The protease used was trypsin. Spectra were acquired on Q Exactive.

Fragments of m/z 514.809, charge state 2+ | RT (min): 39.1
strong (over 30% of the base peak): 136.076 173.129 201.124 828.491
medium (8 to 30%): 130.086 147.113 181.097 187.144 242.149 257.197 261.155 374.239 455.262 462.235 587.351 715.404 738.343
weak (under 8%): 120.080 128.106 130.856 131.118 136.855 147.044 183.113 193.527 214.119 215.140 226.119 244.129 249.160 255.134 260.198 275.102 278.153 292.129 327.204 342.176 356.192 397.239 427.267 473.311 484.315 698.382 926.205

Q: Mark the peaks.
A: 147.113 [y1] | 261.155 [y2] | 374.239 [y3] | 473.311 [y4] | 587.351 [y5] | 715.404 [y6] | 828.491 [y7] | 201.124 [b2] | 130.086 [y1-NH3] | 244.129 [y2-NH3] | 698.382 [y6-NH3] | 183.113 [b2-H2O] | 173.129 [a2] | 214.119 [internal NV] | 242.149 [internal LQ] | 327.204 [internal NVI] | 342.176 [internal QNV] | 356.192 [internal LQN] | 455.262 [internal VLQN]

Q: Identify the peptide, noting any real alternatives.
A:
  TVLQNVINK | high

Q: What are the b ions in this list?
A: b2.

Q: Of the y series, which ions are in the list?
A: y1, y2, y3, y4, y5, y6 and y7.